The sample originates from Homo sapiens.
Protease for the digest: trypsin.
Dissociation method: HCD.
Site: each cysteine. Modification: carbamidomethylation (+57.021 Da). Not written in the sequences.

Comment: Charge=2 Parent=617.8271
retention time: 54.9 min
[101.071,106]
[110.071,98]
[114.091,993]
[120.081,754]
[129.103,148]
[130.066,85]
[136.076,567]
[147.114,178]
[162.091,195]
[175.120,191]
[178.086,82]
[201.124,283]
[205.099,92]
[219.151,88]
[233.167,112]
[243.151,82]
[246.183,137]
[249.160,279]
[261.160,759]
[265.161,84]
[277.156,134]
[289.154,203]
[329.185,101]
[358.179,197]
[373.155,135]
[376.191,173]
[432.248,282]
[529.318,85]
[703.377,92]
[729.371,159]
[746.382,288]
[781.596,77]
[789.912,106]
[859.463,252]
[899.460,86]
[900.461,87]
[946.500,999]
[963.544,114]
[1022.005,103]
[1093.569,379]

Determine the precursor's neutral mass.
It comes to 1233.640 Da, via (m/z − 1.00728) × 2.

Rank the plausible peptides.
[Acetyl]-VFSLQWGEVK
Match probability: 99%

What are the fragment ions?
147.114 -> y(1) | 246.183 -> y(2) | 432.248 -> y(4) | 746.382 -> y(6) | 859.463 -> y(7) | 946.500 -> y(8) | 1093.569 -> y(9) | 289.154 -> b(2) | 376.191 -> b(3) | 129.103 -> y(1)-H2O | 729.371 -> y(6)-NH3 | 358.179 -> b(3)-H2O | 114.091 -> a(1) | 261.160 -> a(2) | 201.124 -> int(SL) | 329.185 -> int(SLQ) | 101.071 -> Q immonium | 120.081 -> F immonium

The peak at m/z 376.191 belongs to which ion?
m/z 376.191 is b(3): the first 3 residues (VFS), charge 1+.

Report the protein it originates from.
Complement factor I (CFI, P05156), residues 481 to 490.

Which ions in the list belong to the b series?
b2 and b3.

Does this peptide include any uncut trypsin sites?
No missed cleavages.